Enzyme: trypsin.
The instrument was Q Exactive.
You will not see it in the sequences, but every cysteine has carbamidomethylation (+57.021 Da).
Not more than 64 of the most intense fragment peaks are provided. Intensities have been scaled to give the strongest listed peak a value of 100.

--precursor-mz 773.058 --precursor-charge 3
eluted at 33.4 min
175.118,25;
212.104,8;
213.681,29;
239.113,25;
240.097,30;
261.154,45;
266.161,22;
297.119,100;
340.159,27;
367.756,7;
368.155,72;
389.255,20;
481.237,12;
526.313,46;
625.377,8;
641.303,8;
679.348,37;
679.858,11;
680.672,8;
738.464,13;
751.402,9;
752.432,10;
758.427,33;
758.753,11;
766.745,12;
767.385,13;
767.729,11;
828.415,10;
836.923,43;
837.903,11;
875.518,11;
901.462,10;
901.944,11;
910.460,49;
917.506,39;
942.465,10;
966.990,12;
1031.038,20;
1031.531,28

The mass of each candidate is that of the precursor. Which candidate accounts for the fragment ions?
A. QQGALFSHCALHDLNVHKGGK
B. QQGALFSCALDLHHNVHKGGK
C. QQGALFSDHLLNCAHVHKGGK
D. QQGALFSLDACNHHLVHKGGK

It is D, QQGALFSLDACNHHLVHKGGK.

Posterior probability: 0.99
Fragment ions: b(3)-NH3 (297.119) | b(4)-NH3 (368.155) | y(16)^2+ (910.460) | y(5) (526.313) | y(3) (261.154) | y(15)^2+ (836.923) | y(12)^2+ (679.348) | b(2)-NH3 (240.097) | b(10) (1031.531) | b(2)-H2O (239.113) | int(HK) (266.161) | y(19)^2+ (1031.038) | y(4) (389.255) | prec-NH3^3+ (767.385) | y(7) (738.464) | b(5)-NH3 (481.237) | y(17)^2+ (966.990) | y(8) (875.518) | y(16)-NH3^2+ (901.944) | b(15)-H2O^2+ (837.903) | y(16)-H2O^2+ (901.462) | b(8)-NH3 (828.415) | b(9)-H2O (942.465) | y(6) (625.377)